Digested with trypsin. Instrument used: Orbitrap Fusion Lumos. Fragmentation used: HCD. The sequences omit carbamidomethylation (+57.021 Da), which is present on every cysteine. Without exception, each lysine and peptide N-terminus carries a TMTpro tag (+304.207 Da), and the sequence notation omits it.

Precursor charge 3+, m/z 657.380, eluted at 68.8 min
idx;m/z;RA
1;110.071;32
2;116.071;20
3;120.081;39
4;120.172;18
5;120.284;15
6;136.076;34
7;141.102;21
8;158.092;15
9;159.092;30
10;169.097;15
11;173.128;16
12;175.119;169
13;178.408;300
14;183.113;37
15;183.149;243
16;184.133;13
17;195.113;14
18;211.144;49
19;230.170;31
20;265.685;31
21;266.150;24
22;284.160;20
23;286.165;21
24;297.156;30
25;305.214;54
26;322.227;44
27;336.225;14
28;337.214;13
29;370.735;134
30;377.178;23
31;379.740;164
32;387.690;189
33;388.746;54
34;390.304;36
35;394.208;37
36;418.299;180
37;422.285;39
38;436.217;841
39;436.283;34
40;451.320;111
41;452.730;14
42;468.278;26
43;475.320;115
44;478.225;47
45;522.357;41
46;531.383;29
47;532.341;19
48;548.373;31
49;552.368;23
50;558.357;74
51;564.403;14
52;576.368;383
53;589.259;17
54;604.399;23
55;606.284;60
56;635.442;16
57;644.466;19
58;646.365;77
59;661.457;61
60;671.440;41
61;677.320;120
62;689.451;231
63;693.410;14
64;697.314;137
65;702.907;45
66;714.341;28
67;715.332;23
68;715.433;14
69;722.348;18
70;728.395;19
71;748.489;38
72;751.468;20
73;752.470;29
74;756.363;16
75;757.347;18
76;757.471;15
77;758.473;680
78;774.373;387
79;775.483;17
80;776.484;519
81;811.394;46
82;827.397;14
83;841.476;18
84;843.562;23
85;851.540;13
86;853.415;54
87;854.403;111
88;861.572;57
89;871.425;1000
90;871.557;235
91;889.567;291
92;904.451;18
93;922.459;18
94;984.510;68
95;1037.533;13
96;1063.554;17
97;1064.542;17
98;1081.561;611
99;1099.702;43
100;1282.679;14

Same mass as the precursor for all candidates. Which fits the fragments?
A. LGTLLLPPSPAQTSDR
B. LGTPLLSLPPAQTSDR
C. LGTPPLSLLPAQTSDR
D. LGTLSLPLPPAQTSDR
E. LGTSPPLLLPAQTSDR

D, sequence LGTLSLPLPPAQTSDR.

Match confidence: 99%
Ion assignments:
- 175.119: y(1)
- 377.178: y(3)
- 478.225: y(4)
- 606.284: y(5)
- 677.320: y(6)
- 774.373: y(7)
- 387.690: y(7)^2
- 871.425: y(8)
- 436.217: y(8)^2
- 984.510: y(9)
- 1081.561: y(10)
- 418.299: b(1)
- 475.320: b(2)
- 576.368: b(3)
- 689.451: b(4)
- 776.484: b(5)
- 889.567: b(6)
- 1099.702: b(8)
- 158.092: y(1)-NH3
- 589.259: y(5)-NH3
- 756.363: y(7)-H2O
- 757.347: y(7)-NH3
- 853.415: y(8)-H2O
- 854.403: y(8)-NH3
- 1063.554: y(10)-H2O
- 1064.542: y(10)-NH3
- 558.357: b(3)-H2O
- 671.440: b(4)-H2O
- 758.473: b(5)-H2O
- 871.557: b(6)-H2O
- 390.304: a(1)
- 548.373: a(3)
- 661.457: a(4)
- 748.489: a(5)
- 861.572: a(6)
- 141.102: internal PA-CO
- 169.097: internal PA
- 183.149: internal LP-CO
- 195.113: internal PP
- 211.144: internal LP
- 266.150: internal PPA
- 297.156: internal PAQ
- 394.208: internal PPAQ
- 305.214: whole tag